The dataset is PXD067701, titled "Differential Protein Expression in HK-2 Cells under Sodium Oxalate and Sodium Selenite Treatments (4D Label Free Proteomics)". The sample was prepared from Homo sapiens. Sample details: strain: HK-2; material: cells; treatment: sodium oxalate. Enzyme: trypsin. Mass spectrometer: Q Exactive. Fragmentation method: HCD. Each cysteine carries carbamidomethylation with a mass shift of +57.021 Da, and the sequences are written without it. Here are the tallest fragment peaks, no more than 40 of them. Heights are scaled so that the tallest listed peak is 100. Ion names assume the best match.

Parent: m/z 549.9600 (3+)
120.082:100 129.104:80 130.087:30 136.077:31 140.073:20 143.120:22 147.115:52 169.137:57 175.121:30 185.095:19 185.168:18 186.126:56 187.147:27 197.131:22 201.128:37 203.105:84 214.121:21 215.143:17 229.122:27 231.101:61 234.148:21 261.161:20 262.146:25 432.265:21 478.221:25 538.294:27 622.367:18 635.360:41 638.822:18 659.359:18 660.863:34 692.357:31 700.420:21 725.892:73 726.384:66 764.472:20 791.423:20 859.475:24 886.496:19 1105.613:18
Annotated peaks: y1 (175.121), y2 (262.146), y4 (538.294), y5 (635.360), immonium Y (136.077)
Candidates:
  MPVAEDEIKPYISR [65%]
Observed mass: 1646.858 Da